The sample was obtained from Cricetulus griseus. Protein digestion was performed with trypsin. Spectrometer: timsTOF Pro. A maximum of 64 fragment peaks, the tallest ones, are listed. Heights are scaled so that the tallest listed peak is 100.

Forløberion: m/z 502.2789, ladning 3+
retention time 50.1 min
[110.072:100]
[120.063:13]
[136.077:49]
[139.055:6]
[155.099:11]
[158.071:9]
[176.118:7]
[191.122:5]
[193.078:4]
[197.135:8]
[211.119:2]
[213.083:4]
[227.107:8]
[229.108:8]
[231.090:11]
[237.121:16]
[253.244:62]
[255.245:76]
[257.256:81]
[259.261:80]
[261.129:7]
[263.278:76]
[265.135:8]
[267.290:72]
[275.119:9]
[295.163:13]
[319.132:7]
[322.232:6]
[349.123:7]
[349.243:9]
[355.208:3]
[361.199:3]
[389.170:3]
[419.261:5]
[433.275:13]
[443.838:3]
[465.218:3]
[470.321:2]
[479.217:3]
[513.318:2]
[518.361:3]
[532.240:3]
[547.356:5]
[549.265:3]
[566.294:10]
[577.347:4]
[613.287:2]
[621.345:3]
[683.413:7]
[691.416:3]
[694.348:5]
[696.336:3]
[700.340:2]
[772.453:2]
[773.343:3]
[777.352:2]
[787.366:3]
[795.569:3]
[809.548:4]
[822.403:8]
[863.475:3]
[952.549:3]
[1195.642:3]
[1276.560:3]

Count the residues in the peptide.
The peptide has 9 residues.

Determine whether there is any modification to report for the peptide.
Yes, the following: a TMTpro tag on the N-terminus.

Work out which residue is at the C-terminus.
R (arginine).

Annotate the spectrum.
y3(2+) +YDR = 227.107 | y4 +L = 566.294 | y5 +Q = 694.348 | y6 +Q = 822.403 | b1 +(+304.21)-Q = 433.275 | b3 +IH = 683.413 | y4-NH3 = 549.265 | a2 = 518.361 | imm H = 110.072 | imm Y = 136.077

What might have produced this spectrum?
(+304.21)-QIHQQLYDR
Confidence: secure

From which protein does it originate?
Tubulin-specific chaperone D (Tbcd, A0A9J7GD53), residues 668 to 676; number of other genes with the same peptide: 2.

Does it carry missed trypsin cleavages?
It has none.

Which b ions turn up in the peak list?
b1 and b3.

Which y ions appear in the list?
y3, y4, y5 and y6.